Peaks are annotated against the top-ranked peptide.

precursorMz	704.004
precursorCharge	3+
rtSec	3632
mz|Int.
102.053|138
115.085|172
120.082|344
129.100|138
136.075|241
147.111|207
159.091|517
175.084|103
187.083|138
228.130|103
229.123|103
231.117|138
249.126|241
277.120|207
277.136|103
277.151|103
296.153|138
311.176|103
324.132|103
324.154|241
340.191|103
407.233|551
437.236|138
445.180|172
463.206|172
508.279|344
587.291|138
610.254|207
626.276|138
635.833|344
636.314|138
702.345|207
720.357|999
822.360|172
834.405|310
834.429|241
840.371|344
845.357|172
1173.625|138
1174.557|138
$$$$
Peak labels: y1 147.111; y3 407.233; y4 508.279; y6 720.357; y7 834.405; y10(2+) 587.291; y11(2+) 635.833; b2 277.120; b3 463.206; b6 840.371; y6-H2O 702.345; b3-H2O 445.180; b6-H2O 822.360; a2 249.126; PEI internal 340.191; imm(F) 120.082; imm(Y) 136.075; imm(W) 159.091
Putative peptide: EFWFETPPEINPDTPYK (high)
Modifications: none; Matched intensity: 64%; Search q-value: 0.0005; Measured neutral mass: 2108.990 Da

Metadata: Sample: Cannabis sativa. About 50 mg hypocotyl lysed (PreOmics iST), homogenized, sequentially extracted into 3 cell wall protein fractions, Bradford quantified, 50 µg digested (iST); nanoLC (Eksigent NanoLC-425) coupled to TripleTOF 6600+. Sample conditions: material: hypocotyl; treatment: cadmium + silicon. Digest: trypsin. Peptides were fragmented with CID and the spectra were recorded on TripleTOF 6600.